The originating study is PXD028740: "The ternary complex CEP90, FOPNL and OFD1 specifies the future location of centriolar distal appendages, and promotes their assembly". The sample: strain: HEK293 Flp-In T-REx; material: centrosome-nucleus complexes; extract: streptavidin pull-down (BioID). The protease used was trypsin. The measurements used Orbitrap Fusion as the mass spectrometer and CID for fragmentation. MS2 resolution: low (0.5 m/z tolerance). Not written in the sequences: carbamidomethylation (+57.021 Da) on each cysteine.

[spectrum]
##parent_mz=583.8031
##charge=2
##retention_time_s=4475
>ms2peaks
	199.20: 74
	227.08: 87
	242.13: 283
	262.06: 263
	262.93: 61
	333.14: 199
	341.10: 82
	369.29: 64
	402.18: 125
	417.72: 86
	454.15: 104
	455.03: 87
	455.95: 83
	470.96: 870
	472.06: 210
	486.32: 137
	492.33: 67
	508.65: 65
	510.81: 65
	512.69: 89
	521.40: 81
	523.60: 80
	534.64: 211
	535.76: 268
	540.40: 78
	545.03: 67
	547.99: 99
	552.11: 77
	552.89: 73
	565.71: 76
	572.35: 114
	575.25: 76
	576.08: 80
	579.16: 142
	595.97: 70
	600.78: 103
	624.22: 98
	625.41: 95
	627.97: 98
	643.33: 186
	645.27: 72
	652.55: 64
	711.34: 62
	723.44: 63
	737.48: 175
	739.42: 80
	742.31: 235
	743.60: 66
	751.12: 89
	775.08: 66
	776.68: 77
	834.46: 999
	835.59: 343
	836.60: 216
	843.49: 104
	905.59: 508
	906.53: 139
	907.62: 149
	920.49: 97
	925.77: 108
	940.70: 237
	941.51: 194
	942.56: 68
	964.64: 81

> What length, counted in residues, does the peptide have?
The peptide has 11 residues.

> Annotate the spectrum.
341.10: y3; 454.15: y4; 624.22: y6; 737.48: y7; 369.29: y7 2+; 834.46: y8; 417.72: y8 2+; 905.59: y9; 262.06: b2; 333.14: b3; 402.18: a4; 835.59: y8 13C; 906.53: y9 13C

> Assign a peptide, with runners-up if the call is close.
1) TCAPLAVLQGH (0.99)